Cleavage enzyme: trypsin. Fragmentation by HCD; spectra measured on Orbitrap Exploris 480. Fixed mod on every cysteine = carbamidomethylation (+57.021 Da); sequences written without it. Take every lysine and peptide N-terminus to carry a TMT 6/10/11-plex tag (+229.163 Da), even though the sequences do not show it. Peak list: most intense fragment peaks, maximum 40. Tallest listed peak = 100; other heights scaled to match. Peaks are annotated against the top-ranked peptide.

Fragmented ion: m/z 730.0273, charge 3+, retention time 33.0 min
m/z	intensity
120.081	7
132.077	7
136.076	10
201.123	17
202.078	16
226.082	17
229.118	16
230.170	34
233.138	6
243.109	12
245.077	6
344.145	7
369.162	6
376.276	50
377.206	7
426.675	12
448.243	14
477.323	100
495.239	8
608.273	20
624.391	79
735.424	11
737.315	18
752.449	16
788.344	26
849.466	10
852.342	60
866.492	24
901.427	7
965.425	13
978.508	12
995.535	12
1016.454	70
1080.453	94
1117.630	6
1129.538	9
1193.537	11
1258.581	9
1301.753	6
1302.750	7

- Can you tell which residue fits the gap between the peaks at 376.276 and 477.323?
  The gap is 101.047, which matches threonine (T), residue mass 101.048.

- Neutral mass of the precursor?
  2187.060 Da, where the mass equals 3 times (m/z − 1.00728).

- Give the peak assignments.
  - y2, 477.323
- b7, 1080.453
- y3, 624.391
- b7-64, 1016.454
- b5, 852.342
- y1, 376.276
- cleaved tag, 230.170
- b5-64, 788.344
- y5, 866.492
- b3, 608.273
- b4, 737.315
- int DL-28, 201.123
- y4, 752.449
- int DL, 229.118
- b2, 448.243
- b6, 965.425
- y6, 995.535
- int NQ, 243.109
- y6-17, 978.508
- b8, 1193.537
- y4-17, 735.424
- y5-17, 849.466
- b8-64, 1129.538
- b9-64, 1258.581
- imm. F, 120.081
- b1, 377.206
- b6-64, 901.427
- int DLD, 344.145
- int ED, 245.077

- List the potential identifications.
  1. M[+15.9949]ACEDLDIENQFTK | near certain

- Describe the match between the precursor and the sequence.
  Theory gives m/z 730.0271; the error is then +0.3 ppm.